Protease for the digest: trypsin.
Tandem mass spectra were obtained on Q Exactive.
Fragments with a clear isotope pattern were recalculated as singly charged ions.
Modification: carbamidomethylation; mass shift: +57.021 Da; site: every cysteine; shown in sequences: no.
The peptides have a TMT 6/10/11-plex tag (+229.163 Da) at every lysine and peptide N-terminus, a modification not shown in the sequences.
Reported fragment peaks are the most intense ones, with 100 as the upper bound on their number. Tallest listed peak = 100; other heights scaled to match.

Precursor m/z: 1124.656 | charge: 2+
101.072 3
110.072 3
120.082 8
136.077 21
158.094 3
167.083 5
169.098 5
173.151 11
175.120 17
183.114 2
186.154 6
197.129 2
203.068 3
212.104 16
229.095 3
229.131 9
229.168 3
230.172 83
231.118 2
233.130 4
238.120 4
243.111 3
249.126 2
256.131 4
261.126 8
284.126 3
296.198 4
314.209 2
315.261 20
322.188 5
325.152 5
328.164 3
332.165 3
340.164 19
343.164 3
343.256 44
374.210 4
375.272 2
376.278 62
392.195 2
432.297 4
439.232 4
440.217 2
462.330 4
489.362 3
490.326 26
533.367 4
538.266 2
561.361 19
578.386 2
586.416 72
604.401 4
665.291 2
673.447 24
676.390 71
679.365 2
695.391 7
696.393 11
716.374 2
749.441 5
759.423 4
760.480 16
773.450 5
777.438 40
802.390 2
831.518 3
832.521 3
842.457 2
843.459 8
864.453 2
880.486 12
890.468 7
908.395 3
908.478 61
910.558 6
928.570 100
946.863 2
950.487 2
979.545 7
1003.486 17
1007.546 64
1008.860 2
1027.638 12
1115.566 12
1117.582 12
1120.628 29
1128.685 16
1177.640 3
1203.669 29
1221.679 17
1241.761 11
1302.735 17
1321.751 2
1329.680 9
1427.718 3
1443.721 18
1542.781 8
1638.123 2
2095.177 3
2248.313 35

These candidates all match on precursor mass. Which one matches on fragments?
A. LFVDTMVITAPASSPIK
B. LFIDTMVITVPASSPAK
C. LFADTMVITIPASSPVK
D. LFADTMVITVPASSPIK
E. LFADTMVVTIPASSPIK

Answer: D
Number of matched b and y ions: 9 for A, 3 for B, 13 for C, 19 for D and 15 for E.

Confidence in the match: almost certain, 99%
Annotation: 120.082 = immonium F, 169.098 = PA internal, 197.129 = VP internal, 230.172 = cleaved tag, 231.118 = MV internal, 238.120 = PAS-H2O internal, 256.131 = PAS internal, 296.198 = VIT-H2O internal, 314.209 = VIT internal, 315.261 = a1, 332.165 = TMV internal, 343.164 = PASS internal, 343.256 = b1, 376.278 = y1, 440.217 = PASSP internal, 462.330 = a2, 489.362 = y2, 490.326 = b2, 533.367 = a3, 561.361 = b3, 586.416 = y3, 673.447 = y4, 676.390 = b4, 749.441 = a5, 759.423 = b5-H2O, 760.480 = y5, 777.438 = b5, 831.518 = y6, 880.486 = a6, 890.468 = b6-H2O, 908.478 = b6, 910.558 = y7-H2O, 928.570 = y7, 1007.546 = b7, 1027.638 = y8, 1120.628 = b8, 1128.685 = y9, 1203.669 = b9-H2O, 1221.679 = b9, 1241.761 = y10, 1302.735 = b10-H2O, 2248.313 = p